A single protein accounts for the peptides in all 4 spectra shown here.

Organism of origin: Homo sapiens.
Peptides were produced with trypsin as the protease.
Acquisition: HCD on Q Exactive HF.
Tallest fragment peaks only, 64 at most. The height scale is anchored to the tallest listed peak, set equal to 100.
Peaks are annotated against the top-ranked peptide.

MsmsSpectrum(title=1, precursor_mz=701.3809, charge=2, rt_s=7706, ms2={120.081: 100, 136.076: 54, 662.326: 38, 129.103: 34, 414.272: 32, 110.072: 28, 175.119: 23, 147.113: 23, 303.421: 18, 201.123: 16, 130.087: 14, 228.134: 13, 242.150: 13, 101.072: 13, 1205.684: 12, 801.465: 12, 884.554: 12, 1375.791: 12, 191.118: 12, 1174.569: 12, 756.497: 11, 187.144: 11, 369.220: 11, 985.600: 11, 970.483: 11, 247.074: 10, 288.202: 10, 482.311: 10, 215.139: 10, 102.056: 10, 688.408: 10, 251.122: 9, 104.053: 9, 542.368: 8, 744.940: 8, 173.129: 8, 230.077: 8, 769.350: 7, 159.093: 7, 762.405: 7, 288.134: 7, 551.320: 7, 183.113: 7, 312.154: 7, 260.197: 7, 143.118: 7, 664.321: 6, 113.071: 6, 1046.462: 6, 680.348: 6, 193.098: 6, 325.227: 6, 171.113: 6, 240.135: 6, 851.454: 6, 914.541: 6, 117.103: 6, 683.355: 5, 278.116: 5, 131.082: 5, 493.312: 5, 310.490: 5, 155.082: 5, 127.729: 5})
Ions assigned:
* 147.11 = y1
* 260.20 = y2
* 551.32 = y4
* 801.47 = y6
* 914.54 = y7
* 247.07 = b2
* 851.45 = b7
* 129.10 = y1-H2O
* 130.09 = y1-NH3
* 101.07 = Imm-Q
* 104.05 = Imm-M
* 110.07 = Imm-H
* 136.08 = Imm-Y
ID: MDLQLHIYQLK - 99%

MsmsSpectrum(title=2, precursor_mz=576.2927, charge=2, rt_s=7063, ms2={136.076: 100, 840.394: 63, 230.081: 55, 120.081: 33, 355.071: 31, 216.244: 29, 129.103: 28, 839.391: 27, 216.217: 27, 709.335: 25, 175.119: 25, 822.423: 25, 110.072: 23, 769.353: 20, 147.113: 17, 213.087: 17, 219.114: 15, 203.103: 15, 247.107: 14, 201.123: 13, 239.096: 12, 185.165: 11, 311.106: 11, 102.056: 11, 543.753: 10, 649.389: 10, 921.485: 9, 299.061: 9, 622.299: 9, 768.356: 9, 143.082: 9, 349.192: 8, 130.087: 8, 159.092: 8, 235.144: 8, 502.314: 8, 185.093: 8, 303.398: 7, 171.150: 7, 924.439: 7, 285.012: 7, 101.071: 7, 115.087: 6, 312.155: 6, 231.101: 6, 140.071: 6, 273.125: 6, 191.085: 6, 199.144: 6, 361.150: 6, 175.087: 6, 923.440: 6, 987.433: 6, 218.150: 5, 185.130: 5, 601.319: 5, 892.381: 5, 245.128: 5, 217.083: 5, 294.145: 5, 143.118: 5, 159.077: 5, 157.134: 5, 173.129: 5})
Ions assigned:
* 147.11 = y1
* 218.15 = y2
* 349.19 = y3
* 622.30 = y5
* 709.34 = y6
* 822.42 = y7
* 921.49 = y8
* 231.10 = b2
* 129.10 = y1-H2O
* 130.09 = y1-NH3
* 201.12 = y2-NH3
* 213.09 = b2-H2O
* 312.16 = b3-H2O
* 102.06 = a1
* 203.10 = a2
* 361.15 = int(SSW)
* 159.09 = Imm-W
ID: ETVLSSWMAK - 99%

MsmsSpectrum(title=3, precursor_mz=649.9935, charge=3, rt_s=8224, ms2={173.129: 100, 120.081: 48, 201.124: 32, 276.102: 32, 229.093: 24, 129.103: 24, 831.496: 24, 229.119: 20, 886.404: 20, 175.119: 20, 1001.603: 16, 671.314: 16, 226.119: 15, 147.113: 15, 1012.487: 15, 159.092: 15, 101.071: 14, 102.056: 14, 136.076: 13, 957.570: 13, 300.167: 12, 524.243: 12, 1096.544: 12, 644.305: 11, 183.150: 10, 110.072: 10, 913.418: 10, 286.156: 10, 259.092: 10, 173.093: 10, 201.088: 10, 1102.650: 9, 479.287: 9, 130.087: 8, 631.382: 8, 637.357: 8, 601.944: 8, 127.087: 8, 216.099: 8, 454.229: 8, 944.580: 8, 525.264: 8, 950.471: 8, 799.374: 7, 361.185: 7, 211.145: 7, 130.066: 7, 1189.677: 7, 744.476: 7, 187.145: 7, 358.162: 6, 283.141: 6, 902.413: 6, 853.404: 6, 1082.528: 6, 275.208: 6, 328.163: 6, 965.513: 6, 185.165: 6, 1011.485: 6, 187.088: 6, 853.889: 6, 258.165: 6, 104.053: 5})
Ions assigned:
* 175.12 = y1
* 361.19 = y3
* 524.24 = y4
* 671.31 = y5
* 799.37 = y6
* 886.40 = y7
* 1096.54 = y9
* 229.09 = b3
* 328.16 = b4
* 300.17 = a4
* 454.23 = int(PQLD)
* 525.26 = int(PQLDA)
* 101.07 = Imm-Q
* 120.08 = Imm-F
* 136.08 = Imm-Y
ID: GGNVPQLDAPISQFYADR - 99%

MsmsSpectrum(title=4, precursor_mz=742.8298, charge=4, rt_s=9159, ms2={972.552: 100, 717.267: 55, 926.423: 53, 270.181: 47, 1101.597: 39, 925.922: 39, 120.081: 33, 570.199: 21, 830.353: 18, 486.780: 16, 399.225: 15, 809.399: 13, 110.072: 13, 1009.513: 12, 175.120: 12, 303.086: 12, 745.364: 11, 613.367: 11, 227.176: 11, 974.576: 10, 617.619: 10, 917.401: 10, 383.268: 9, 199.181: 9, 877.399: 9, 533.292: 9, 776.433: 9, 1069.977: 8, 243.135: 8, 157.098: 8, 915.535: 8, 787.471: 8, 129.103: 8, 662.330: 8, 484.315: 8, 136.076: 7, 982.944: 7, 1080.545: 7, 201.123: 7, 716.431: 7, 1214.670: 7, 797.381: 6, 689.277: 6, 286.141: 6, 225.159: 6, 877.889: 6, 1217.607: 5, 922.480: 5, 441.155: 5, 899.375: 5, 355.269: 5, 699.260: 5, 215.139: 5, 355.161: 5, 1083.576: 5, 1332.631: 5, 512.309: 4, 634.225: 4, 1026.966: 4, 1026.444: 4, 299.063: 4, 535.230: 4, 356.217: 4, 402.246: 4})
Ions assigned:
* 175.12 = y1
* 402.25 = y3
* 533.29 = y4
* 662.33 = y5
* 809.40 = y6
* 922.48 = y7
* 1009.51 = y8
* 1080.55 = y9
* 1217.61 = y10
* 1332.63 = y11
* 797.38 = y13++
* 877.40 = y14++
* 925.92 = y15++
* 617.62 = y15+++
* 982.94 = y16++
* 1069.98 = y18++
* 441.16 = b4
* 570.20 = b5
* 717.27 = b6
* 830.35 = b7
* 699.26 = b6-H2O
* 899.38 = b8-H2O
* 689.28 = a6
* 110.07 = Imm-H
* 120.08 = Imm-F
* 926.42 = y15++ 13C
ID: HGMDEFISSNPC[+57.0215]NFDHASLFEMVQR - 99%
Likely interfering peptide: GVLIEPVYPDIIR, 2+, precursor 742.43. Ions: b2 157.10, b3 270.18, b4 383.27, b5 512.31, y5 613.37, y6 776.43, y8 972.55, b10 1083.58, y9 1101.60

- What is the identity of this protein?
  Calcium-dependent secretion activator 1 (CADPS, Q9ULU8).

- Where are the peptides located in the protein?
  ETVLSSWMAK (231-240), GGNVPQLDAPISQFYADR (642-659), HGMDEFISSNPCNFDHASLFEMVQR (663-687), MDLQLHIYQLK (1277-1287).

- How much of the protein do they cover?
  64 out of 1353 residues (5%).